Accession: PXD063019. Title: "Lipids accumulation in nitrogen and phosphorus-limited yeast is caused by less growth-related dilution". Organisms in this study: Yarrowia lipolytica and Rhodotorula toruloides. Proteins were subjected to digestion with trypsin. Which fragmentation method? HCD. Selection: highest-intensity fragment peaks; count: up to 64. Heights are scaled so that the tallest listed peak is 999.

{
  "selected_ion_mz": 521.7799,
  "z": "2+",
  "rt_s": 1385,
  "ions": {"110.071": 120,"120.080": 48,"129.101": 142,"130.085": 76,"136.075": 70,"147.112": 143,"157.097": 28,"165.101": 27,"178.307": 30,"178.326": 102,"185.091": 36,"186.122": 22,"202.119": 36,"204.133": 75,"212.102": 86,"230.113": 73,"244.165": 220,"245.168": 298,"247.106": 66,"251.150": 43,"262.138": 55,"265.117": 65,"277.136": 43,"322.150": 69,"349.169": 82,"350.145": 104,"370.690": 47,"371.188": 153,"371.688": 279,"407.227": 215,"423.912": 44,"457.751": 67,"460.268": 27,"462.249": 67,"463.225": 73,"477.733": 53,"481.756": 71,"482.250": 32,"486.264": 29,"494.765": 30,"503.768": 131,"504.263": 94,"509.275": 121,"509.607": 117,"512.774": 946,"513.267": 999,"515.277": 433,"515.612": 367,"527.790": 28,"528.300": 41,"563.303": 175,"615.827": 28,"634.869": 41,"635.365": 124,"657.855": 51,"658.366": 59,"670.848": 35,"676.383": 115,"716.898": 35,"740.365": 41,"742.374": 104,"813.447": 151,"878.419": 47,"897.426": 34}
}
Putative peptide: QTHITLSDK
Conf.: very high, 99%
Mods: none; Formula: C44H75N13O16; Theoretical neutral mass: 1041.5455 Da; Precursor error: -0.2 ppm; Intensity explained: 51%; Cleavages seen: 8 of 8; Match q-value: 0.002; Residues whose order the peaks leave open: none
Annotation: 147.11 [y1]; 262.14 [y2]; 349.17 [y3]; 462.25 [y4]; 563.30 [y5]; 676.38 [y6]; 813.45 [y7]; 407.23 [y7 2+]; 457.75 [y8 2+]; 230.11 [b2]; 129.10 [y1-H2O]; 130.09 [y1-NH3]; 658.37 [y6-H2O]; 212.10 [b2-H2O]; 350.15 [b3-NH3]; 463.23 [b4-NH3]; 878.42 [b8-H2O]; 202.12 [a2]; 512.77 [precursor-H2O 2+]; 513.27 [precursor-NH3 2+]; 251.15 [internal HI]; 110.07 [imm. H]